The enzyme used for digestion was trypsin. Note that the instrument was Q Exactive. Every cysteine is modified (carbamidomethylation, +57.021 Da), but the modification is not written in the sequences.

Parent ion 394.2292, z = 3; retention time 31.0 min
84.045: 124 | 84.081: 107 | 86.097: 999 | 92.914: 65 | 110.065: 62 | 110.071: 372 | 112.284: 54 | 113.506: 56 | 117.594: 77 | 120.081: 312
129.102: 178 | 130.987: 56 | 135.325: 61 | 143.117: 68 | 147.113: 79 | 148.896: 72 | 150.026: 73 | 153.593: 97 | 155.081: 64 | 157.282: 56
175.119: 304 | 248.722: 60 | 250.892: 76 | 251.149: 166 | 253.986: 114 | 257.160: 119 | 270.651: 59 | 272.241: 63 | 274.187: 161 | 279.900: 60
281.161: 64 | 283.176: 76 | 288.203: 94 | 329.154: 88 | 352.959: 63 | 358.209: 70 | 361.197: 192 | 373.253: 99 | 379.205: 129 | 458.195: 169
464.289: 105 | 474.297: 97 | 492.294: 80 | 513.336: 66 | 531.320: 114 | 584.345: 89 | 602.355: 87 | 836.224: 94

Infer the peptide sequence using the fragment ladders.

Taking the precursor at m/z 394.2292 with its charge of 3+, we get a neutral mass of 1179.666 Da.

The y ladder begins at 19.018 (water plus a proton) and is read from the C-terminus:
y1 175.119: +156.101 = R
y2 274.187: +99.068 = V
y3 373.253: +99.066 = V
y4 474.297: +101.044 = T
y5 531.320: +57.023 = G
y6 602.355: +71.035 = A
Whole peptide (MH+) minus the last y ion: 578.32 = residues left unassigned

Stepping through the b ions from the N-terminus, beginning from a proton (1.007):
b2 251.149: +250.142 = a gap consistent with H + L/I
b3 379.205: +128.056 = Q
b4 492.294: +113.089 = L/I

Given the precursor mass, the b ion at 492.294 and the y ion at 602.355 break bonds that are 87.03 apart: S

What the steps support is <gap 250.142>QLSAGTVVR; they leave the rest open. L = Leu or Ile.

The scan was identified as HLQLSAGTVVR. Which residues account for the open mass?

HL accounts for the 250.142 gap (calc. 250.143).
Peptide mass: 1179.672 Da (calculated).

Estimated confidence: confident, 99%
Peaks accounted for: imm. L/I 86.10 | imm. H 110.07 | y1 175.12 | b3-H2O 361.20 | b2 251.15 | y2 274.19 | b3 379.21 | imm. Q-NH3 84.05 | y2-NH3 257.16 | y5 531.32 | y3 373.25 | y4 474.30 | y6-H2O 584.35 | y6 602.36 | b4 492.29 | b5-H2O++ 281.16